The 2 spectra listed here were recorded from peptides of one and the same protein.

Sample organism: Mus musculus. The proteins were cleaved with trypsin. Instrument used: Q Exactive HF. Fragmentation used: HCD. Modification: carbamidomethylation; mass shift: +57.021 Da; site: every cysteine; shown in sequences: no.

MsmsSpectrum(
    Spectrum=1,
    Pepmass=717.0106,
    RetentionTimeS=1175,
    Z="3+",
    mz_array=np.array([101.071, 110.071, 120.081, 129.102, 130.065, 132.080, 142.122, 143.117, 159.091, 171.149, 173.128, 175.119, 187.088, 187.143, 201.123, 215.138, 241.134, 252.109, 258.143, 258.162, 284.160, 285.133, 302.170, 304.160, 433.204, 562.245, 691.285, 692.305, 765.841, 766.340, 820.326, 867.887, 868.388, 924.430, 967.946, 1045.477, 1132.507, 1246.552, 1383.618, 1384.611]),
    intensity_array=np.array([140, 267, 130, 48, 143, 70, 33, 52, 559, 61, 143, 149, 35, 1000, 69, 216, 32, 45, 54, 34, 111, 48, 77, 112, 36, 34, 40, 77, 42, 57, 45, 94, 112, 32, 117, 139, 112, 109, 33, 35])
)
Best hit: TLSLGFFHNSPKEEEEER
Match confidence: secure
Fragment annotation: 110.071: imm H, 120.081: imm F, 173.128: internal LS-CO, 175.119: y1, 187.143: a2, 201.123: internal LS, 215.138: b2, 252.109: internal HN, 258.143: internal KE, 284.160: b3-H2O, 285.133: internal FH, 302.170: b3, 304.160: y2, 433.204: y3, 562.245: y4, 691.285: y5, 692.305: y11 2+, 765.841: y12 2+, 766.340: y12 2+ 13C, 820.326: y6, 867.887: y14 2+, 868.388: y14 2+ 13C, 924.430: y15 2+, 967.946: y16 2+, 1045.477: y8, 1132.507: y9, 1246.552: y10, 1383.618: y11, 1384.611: y11 13C

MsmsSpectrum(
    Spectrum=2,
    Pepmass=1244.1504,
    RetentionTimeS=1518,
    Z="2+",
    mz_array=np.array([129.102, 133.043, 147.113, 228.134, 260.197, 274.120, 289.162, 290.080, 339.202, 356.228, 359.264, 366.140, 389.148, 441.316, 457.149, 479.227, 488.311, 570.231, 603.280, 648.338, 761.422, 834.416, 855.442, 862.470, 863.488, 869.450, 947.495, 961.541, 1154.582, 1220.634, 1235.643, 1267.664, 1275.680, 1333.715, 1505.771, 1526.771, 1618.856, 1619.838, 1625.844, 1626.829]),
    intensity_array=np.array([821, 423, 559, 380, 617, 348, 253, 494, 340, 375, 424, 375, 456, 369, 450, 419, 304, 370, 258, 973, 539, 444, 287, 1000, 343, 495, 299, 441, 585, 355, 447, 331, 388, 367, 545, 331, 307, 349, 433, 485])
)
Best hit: KLNLGNNDLGDLCVVTLCEVLK
Match confidence: secure
Fragment annotation: 129.102: y1-H2O, 133.043: imm C(cam), 147.113: y1, 228.134: internal LN, 260.197: y2, 274.120: internal LC, 290.080: internal CE, 339.202: b3-NH3, 356.228: b3, 359.264: y3, 389.148: internal DLC, 488.311: y4, 648.338: y5, 761.422: y6, 855.442: b16-NH3 2+, 862.470: y7, 869.450: b8, 961.541: y8, 1154.582: b11, 1220.634: y10, 1235.643: parent-NH3 2+, 1267.664: b12, 1333.715: y11, 1505.771: y13, 1526.771: b14, 1618.856: y14, 1625.844: b15

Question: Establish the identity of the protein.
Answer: NACHT, LRR and PYD domains-containing protein 3 (Nlrp3, Q8R4B8).

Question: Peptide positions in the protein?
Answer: TLSLGFFHNSPKEEEEER (676-693), KLNLGNNDLGDLCVVTLCEVLK (970-991).

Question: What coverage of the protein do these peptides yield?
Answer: Of the 1033 residues in the protein, the peptides cover 40, or 4%.